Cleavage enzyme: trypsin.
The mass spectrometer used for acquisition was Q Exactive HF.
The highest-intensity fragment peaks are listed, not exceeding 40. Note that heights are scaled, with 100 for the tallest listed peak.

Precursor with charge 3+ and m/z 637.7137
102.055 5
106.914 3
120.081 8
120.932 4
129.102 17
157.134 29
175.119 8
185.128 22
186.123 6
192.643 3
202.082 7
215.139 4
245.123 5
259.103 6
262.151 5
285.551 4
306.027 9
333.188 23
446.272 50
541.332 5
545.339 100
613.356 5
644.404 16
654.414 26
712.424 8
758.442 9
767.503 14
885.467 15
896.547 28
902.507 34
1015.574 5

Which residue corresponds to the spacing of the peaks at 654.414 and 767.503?
The difference is 113.089, which corresponds to leucine or isoleucine (L/I), residue mass 113.084.

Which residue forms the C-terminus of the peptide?
R, arginine.

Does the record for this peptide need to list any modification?
No, none to report.

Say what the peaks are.
175.119 -> y1 +R, 262.151 -> y2 +S, 333.188 -> y3 +A, 446.272 -> y4 +I, 545.339 -> y5 +V, 644.404 -> y6 +V, 758.442 -> y7 +N, 902.507 -> y9 +GS, 1015.574 -> y10 +L, 185.128 -> b2 +AI, 541.332 -> b5 +VKE, 654.414 -> b6 +L, 767.503 -> b7 +L, 896.547 -> b8 +E, 245.123 -> y2-NH3, 885.467 -> y9-NH3, 157.134 -> a2, 202.082 -> SN internal, 259.103 -> GSN internal, 102.055 -> Imm-E

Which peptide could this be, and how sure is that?
AIVKELLELGSNVVIASR
Reliability: confident

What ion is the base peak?
m/z 545.339 is identified as y5, representing the last 5 residues (VIASR), charge 1+.

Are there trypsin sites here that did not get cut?
The count is 1, after K4.

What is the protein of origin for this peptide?
Peroxisomal trans-2-enoyl-CoA reductase (PECR, Q9BY49), residues 33 to 50.